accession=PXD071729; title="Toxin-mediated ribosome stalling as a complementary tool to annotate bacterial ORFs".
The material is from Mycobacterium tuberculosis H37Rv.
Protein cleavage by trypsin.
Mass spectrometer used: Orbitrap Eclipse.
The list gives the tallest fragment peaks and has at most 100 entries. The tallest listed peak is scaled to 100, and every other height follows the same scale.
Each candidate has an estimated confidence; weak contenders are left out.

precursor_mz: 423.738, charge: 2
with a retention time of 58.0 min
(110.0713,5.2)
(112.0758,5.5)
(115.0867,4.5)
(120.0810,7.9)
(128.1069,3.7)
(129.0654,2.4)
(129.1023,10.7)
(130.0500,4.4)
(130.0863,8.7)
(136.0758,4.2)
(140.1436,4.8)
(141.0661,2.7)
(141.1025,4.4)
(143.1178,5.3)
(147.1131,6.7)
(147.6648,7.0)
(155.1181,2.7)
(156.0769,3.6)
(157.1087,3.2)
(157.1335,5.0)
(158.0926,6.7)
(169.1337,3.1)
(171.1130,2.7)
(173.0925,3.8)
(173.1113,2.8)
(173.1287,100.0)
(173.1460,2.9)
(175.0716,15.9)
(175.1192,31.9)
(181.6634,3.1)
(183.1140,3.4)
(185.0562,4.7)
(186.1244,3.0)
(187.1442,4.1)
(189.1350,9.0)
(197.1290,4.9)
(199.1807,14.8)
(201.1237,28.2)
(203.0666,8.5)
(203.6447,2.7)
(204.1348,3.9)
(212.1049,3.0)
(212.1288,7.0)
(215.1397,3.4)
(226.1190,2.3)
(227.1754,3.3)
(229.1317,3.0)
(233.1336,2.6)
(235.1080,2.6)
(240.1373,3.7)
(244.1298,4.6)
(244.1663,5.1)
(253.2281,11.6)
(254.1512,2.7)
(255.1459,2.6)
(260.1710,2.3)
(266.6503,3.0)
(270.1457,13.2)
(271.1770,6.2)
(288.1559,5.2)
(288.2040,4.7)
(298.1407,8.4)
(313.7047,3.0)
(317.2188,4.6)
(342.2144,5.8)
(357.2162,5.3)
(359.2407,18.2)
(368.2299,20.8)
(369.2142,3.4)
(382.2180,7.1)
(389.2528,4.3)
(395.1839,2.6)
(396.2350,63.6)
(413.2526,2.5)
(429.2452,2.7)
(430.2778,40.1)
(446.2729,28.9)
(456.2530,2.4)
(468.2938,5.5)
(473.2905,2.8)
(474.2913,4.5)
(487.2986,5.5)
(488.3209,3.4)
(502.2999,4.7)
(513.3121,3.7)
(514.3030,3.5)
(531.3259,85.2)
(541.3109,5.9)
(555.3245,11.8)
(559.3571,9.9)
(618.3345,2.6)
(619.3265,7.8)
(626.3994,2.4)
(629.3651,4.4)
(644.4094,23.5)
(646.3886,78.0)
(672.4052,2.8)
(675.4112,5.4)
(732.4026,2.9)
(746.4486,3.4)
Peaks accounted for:
m/z 157.1087: y1-H2O
m/z 158.0926: y1-NH3
m/z 175.0716: a2
m/z 175.1192: y1
m/z 185.0562: b2-H2O
m/z 203.0666: b2
m/z 226.1190: int. TAA-H2O
m/z 244.1298: int. TAA
m/z 271.1770: y2-NH3
m/z 288.1559: a3
m/z 288.2040: y2
m/z 298.1407: b3-H2O
m/z 313.7047: y6-H2O^2+
m/z 342.2144: y3-NH3
m/z 357.2162: y7-H2O^2+
m/z 359.2407: y3
m/z 413.2526: y4-NH3
m/z 430.2778: y4
m/z 513.3121: y5-H2O
m/z 514.3030: y5-NH3
m/z 531.3259: y5
m/z 626.3994: y6-H2O
m/z 644.4094: y6
Peptide matches:
1. DSLTAALR (confidence 99%)
Mods: none
Elemental formula: C35H63N11O13
Cleavages seen: 6 of 7
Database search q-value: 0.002
Residues the ladder does not order: D1-S2